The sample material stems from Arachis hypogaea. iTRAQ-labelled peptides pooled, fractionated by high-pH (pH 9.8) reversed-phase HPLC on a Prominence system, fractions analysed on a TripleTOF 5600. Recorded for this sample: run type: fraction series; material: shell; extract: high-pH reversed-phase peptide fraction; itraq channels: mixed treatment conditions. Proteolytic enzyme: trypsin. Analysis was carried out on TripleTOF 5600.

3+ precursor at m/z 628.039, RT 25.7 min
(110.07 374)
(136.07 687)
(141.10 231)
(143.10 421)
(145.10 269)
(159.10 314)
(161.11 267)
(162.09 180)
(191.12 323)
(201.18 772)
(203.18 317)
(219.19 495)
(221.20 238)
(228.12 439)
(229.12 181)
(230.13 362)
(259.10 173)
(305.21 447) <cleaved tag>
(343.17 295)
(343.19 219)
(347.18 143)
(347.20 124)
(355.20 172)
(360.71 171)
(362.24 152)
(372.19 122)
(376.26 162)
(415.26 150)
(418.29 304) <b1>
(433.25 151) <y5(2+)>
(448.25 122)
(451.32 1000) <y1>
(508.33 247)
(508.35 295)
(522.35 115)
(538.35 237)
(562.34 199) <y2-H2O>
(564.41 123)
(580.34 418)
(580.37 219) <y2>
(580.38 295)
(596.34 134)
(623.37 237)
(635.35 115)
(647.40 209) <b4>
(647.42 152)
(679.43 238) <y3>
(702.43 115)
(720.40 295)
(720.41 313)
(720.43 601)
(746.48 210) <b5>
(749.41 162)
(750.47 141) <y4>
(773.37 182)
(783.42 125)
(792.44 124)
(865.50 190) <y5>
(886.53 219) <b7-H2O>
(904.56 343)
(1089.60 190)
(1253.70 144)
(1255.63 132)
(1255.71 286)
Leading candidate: (itraq8)-LGATVTGIDAVEK(itraq8) [0.99]
Modifications: an iTRAQ 8-plex tag on the N-terminus and an iTRAQ 8-plex tag on K13
Theoretical neutral mass: 1881.1033 Da
Cleavages seen: 8 of 12
Organism: Arachis hypogaea
Measured neutral mass: 1881.095 Da